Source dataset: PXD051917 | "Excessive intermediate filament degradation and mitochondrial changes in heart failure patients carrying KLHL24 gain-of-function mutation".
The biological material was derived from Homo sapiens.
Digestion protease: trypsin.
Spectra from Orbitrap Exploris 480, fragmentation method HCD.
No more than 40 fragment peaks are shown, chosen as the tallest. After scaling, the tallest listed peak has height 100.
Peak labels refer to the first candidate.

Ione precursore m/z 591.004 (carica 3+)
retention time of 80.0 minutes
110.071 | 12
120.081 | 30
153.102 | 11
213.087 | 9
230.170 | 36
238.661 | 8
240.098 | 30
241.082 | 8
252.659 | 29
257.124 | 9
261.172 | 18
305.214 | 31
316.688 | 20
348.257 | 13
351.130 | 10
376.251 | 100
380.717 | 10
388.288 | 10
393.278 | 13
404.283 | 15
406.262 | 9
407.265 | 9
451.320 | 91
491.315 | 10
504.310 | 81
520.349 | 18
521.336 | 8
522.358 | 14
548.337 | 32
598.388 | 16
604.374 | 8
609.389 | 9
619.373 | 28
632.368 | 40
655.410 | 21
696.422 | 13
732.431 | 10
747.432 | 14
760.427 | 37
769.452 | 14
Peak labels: 451.320: y1 +K(tmtpro); 598.388: y2 +F; 655.410: y3 +G; 769.452: y4 +N; 376.251: b1 +(tmtpro)-A; 504.310: b2 +Q; 632.368: b3 +Q; 760.427: b4 +Q; 348.257: a1; 604.374: a3; 732.431: a4; 257.124: int QQ; 120.081: Imm-F; 305.214: tag ion
Call: (tmtpro)-AQQQLENGFK(tmtpro) (confidence 99%)
Mods: a TMTpro tag on the N-terminus and a TMTpro tag on K10 | Molecular formula: C66[13C]14H129N17[15N]4O23 | Theoretical neutral mass: 1769.9921 Da | Share of listed intensity explained: 55% | Backbone bonds with an ion: 8 of 9 | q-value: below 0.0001 | Source protein: Cdc42-interacting protein 4 (TRIP10, Q15642) | Protein positions: 123-132